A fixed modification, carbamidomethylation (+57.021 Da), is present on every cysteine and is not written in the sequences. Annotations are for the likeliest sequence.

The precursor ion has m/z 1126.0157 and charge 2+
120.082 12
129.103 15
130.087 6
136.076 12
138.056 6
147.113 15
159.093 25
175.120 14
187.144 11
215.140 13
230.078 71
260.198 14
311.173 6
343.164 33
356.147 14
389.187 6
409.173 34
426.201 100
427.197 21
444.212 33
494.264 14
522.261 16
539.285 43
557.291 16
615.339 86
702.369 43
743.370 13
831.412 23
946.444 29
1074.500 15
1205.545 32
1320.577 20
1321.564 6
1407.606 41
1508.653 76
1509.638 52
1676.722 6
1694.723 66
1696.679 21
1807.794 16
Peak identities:
147.113  y1+
260.198  y2+
615.339  y5+
702.369  y6+
831.412  y7+
946.444  y8+
1074.500  y9+
1205.545  y10+
1320.577  y11+
1407.606  y12+
1508.653  y13+
1694.723  y14+
1807.794  y15+
230.078  b2+
343.164  b3+
444.212  b4+
557.291  b5+
743.370  b6+
129.103  y1-H2O+
130.087  y1-NH3+
1676.722  y14-H2O+
426.201  b4-H2O+
539.285  b5-H2O+
187.144  int LT-CO
215.140  int LT
356.147  int PEE
159.093  immonium W
First choice: DNLTLWTSDMQDESPEEIK - 99%
Error: +7.6 ppm
Intensity explained: 80%
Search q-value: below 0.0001
Precursor neutral mass: 2250.017 Da
Stretches of unproven order: D1-N2, P15-E17

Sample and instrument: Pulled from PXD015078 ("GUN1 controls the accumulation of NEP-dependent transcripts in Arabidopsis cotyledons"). Origin (species): Arabidopsis thaliana. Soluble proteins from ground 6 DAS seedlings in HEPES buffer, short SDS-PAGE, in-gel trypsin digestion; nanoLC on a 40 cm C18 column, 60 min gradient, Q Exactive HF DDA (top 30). Recorded for this sample: strain: Col-0; genotype: wild type; material: seedlings (cotyledons); treatment: lincomycin; time: 6 days after sowing; extract: soluble protein fraction. The proteins had been digested by trypsin.